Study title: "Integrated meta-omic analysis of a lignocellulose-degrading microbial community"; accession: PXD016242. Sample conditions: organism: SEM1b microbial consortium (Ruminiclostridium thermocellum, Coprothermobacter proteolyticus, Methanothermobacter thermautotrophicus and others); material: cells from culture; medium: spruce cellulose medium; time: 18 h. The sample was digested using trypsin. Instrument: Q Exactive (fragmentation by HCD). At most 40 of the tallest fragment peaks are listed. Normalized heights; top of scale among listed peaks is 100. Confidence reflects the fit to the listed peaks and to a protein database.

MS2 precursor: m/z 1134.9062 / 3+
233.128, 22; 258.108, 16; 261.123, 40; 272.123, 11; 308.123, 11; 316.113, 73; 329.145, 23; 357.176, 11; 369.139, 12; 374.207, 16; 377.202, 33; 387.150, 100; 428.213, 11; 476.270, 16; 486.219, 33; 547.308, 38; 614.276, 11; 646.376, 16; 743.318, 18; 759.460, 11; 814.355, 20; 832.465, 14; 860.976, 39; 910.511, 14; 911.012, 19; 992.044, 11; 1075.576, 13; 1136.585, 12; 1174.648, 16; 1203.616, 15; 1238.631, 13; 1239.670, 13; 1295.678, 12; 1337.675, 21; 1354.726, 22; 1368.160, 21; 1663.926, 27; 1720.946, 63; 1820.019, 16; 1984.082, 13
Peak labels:
377.202,y3
476.270,y4
547.308,y5
646.376,y6
759.460,y7
1354.726,y12
1663.926,y15
832.465,y15(2+)
1720.946,y16
860.976,y16(2+)
1820.019,y17
910.511,y17(2+)
992.044,y18(2+)
1238.631,y23(2+)
316.113,b3
387.150,b4
486.219,b5
614.276,b6
743.318,b7
814.355,b8
1136.585,y21-H2O(2+)
369.139,b4-H2O
258.108,internal QE
272.123,internal AEA
308.123,internal SGY
329.145,internal QEA
357.176,internal VQE
428.213,internal EAVQ
911.012,y17(2+) M+1
Proposed sequence: DAEAVQEALADSGYYVGPVIDEHTLLVAVTEK (prob. 99%)
Modifications: none | Formula: C151H236N36O53 | Theoretical neutral mass: 3401.6878 Da | Precursor mass error: +2.6 ppm | Share of listed intensity explained: 78% | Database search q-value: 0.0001 | Organism: Coprothermobacter proteolyticus | Residues whose order the peaks leave open: D1-E3, A10-Y14, P18-I20, D21-L25, T30-K32